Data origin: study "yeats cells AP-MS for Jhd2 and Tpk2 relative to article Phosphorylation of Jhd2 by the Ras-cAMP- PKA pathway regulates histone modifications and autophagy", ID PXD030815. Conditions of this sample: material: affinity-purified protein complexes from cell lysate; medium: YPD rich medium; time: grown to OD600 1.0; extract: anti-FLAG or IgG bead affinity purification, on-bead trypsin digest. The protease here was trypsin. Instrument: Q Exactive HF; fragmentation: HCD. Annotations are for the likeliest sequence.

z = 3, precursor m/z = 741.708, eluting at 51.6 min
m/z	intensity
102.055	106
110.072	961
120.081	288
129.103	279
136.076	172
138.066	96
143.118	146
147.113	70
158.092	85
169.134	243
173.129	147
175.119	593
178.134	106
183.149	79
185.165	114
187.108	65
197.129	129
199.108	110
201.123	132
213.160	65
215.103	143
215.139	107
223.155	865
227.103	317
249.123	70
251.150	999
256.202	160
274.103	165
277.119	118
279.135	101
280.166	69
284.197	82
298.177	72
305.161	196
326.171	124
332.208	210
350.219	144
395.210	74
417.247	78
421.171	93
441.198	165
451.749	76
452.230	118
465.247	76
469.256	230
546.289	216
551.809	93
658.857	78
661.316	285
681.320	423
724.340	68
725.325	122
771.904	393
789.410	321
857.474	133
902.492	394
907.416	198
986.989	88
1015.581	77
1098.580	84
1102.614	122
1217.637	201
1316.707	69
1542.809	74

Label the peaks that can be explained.
175.119 -> y1, 417.247 -> y3, 546.289 -> y4, 661.316 -> y5, 789.410 -> y6, 395.210 -> y6^2, 902.492 -> y7, 451.749 -> y7^2, 1015.581 -> y8, 1102.614 -> y9, 551.809 -> y9^2, 1217.637 -> y10, 1316.707 -> y11, 658.857 -> y11^2, 1542.809 -> y13, 771.904 -> y13^2, 986.989 -> y17^2, 251.150 -> b2, 350.219 -> b3, 465.247 -> b4, 681.320 -> b6, 907.416 -> b8, 158.092 -> y1-NH3, 332.208 -> b3-H2O, 223.155 -> a2, 173.129 -> int(SI-CO), 185.165 -> int(LV-CO), 187.108 -> int(VD-CO), 199.108 -> int(PE-CO), 201.123 -> int(SI), 213.160 -> int(LV), 215.103 -> int(VD), 227.103 -> int(PE), 326.171 -> int(PEV), 441.198 -> int(DPEV), 102.055 -> immonium E, 110.072 -> immonium H

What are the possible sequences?
HLVDTDPEVDSIIKDEIER
Estimated confidence: 99%